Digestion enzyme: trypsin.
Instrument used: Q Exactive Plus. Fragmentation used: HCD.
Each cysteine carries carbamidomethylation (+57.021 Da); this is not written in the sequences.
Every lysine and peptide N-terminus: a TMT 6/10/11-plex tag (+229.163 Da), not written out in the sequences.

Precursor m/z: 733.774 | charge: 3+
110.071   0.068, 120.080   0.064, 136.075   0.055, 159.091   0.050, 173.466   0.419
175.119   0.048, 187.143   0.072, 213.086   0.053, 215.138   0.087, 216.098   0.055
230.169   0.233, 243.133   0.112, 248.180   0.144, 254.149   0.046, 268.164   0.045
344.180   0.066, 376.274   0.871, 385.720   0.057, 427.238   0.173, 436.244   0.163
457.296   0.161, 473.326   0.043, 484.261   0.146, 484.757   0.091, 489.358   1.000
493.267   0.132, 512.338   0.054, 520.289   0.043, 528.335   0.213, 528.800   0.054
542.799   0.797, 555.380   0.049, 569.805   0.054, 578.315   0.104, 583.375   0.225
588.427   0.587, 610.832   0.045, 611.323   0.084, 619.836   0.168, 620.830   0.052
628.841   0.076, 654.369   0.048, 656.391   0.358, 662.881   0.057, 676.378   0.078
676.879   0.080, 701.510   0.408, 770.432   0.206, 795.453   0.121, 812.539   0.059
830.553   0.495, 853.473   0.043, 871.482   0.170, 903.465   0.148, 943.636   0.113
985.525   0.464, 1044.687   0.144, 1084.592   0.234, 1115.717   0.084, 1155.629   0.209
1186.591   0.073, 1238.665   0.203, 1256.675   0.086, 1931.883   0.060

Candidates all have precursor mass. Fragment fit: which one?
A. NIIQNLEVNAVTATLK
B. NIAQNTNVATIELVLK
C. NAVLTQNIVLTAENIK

B
The matched b and y ions number 3 for A, 17 for B and 2 for C.

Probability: 99%
Peak annotations: y2 489.358, y1 376.274, y3 588.427, y5 830.553, b7 985.525, y4 701.510, b4 656.391, b8 1084.592, cleaved tag 230.169, b3 528.335, b9 1155.629, b5 770.432, b10-H2O 1238.665, b6 871.482, b2 457.296, y7 1044.687, y6 943.636, internal IE 243.133, internal TI 215.138, b10 1256.675, y8 1115.717, internal TI-CO 187.143, internal TIE 344.180, y5-H2O 812.539, internal NT 216.098, b6-H2O 853.473